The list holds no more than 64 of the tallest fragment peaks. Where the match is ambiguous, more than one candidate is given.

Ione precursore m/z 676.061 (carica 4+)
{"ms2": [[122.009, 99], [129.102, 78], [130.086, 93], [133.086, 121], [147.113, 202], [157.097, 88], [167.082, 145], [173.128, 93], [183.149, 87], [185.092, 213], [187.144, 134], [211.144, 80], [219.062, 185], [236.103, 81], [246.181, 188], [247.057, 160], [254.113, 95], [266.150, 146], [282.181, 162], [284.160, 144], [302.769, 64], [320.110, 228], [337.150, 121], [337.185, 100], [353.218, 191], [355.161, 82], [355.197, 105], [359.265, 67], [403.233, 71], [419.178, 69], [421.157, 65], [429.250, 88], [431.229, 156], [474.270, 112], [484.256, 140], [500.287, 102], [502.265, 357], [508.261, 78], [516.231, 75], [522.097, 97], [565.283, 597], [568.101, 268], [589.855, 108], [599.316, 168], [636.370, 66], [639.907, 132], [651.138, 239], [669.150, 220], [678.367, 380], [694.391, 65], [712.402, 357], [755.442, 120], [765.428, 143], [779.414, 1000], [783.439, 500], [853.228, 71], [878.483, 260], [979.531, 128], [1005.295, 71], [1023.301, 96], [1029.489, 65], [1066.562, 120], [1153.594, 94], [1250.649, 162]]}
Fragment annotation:
- y1, 147.113
- y2, 246.181
- y3, 359.265
- y4, 508.261
- y5, 565.283
- y6, 678.367
- y7, 779.414
- y8, 878.483
- y9, 979.531
- y10, 1066.562
- y11, 1153.594
- y12, 1250.649
- b4, 355.197
- b5, 502.265
- b6, 599.316
- b7, 712.402
- b8, 783.439
- b10, 1029.489
- y1-H2O, 129.102
- y1-NH3, 130.086
- y8-NH3++, 431.229
- b4-H2O, 337.185
- b5-H2O, 484.256
- b7-H2O, 694.391
- b8-H2O, 765.428
- a5, 474.270
- a8, 755.442
- internal PS-CO, 157.097
- internal PS-H2O, 167.082
- internal PL-CO, 183.149
- internal PS, 185.092
- internal PL, 211.144
- internal PC(+45.99)-CO, 219.062
- internal PC(+45.99), 247.057
- internal PSV-H2O, 266.150
- internal PLA, 282.181
- internal PSV, 284.160
- internal LGC(+45.99), 320.110
- internal GC(+45.99)LV, 419.178
- internal TLGC(+45.99), 421.157
- internal FPLA, 429.250
- internal PC(+45.99)C(+45.99)GD, 568.101
- internal PC(+45.99)C(+45.99)GDT, 669.150
Candidate peptides:
1) APSVFPLAPC(+45.99)C(+45.99)GDTPSSTVTLGC(+45.99)LVK [98%]
Modifications: methylthio (MMTS) blocking on C10, methylthio (MMTS) blocking on C11 and methylthio (MMTS) blocking on C23 | Formula: C115H189N27O35S6 | Monoisotopic mass: 2700.2164 Da | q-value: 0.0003 | Observed mass: 2700.215 Da

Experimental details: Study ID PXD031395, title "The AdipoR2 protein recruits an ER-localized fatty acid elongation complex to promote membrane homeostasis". Species listed for the study: Caenorhabditis elegans and Homo sapiens. Sample conditions: strain: HEK293; material: cells; genotype: HA::AdipoR2 stable expression; extract: anti-HA immunoprecipitate; method: Q Exactive HF, HCD. The enzyme used for digestion was trypsin. The experiment used HCD for fragmentation.